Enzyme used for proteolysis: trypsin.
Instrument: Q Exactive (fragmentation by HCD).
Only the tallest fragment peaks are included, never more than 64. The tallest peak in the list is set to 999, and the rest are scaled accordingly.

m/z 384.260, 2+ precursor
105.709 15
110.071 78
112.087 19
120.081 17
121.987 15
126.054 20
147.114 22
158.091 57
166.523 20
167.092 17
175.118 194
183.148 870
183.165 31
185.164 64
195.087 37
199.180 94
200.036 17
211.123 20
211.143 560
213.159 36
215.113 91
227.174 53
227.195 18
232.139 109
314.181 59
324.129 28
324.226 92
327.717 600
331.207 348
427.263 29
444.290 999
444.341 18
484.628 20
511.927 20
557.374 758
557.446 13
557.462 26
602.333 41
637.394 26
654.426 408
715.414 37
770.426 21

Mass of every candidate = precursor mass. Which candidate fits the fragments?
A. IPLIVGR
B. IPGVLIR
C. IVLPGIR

It's A: IPLIVGR. The b and y ion matches total 9 for A, 5 for B and 4 for C.

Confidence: 99%
Marked peaks: imm. R-NH3 112.087; y1-NH3 158.091; y1 175.118; a2 183.148; int(IV-CO) 185.164; int(LI-CO) 199.180; b2 211.143; int(IV) 213.159; y2-NH3 215.113; int(LI) 227.174; y2 232.139; y3-NH3 314.181; b3 324.226; y6²⁺ 327.717; y3 331.207; y4-NH3 427.263; y4 444.290; y5 557.374; y6-NH3 637.394; y6 654.426